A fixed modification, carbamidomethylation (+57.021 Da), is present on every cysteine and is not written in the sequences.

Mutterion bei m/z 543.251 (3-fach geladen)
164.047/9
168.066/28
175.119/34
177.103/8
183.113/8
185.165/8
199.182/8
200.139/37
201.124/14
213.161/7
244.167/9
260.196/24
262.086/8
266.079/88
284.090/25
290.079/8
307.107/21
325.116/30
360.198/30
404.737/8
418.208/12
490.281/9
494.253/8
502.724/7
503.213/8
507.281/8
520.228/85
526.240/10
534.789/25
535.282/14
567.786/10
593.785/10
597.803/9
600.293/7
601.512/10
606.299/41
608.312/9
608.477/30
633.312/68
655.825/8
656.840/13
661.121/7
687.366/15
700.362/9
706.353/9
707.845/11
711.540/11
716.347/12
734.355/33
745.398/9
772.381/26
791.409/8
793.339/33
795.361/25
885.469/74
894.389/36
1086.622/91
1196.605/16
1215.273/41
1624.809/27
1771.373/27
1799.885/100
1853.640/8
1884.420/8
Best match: YRNTAQTCICANR [99%]
Formula: C64H106N24O22S2; Monoisotopic mass: 1626.7355 Da; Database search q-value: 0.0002; Organism: Nematostella vectensis; Precursor neutral mass: 1626.731 Da; Residues whose order the peaks leave open: Y1-A5, A11-N12
Peak assignments: 520.228: y4; 633.312: y5; 606.299: b5; 894.389: y7; 175.119: y1; 734.355: b6; 793.339: y6; 360.198: y3; 418.208: b7++; 716.347: b6-H2O; 502.724: y8-H2O++

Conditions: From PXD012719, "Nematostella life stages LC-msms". The sample was taken from Nematostella vectensis. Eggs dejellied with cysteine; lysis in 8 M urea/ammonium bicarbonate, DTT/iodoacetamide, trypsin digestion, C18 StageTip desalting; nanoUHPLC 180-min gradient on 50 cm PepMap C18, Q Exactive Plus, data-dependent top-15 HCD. The proteins had been digested by trypsin. Fragment peaks have been charge-reduced to 1+ wherever their charge could be determined.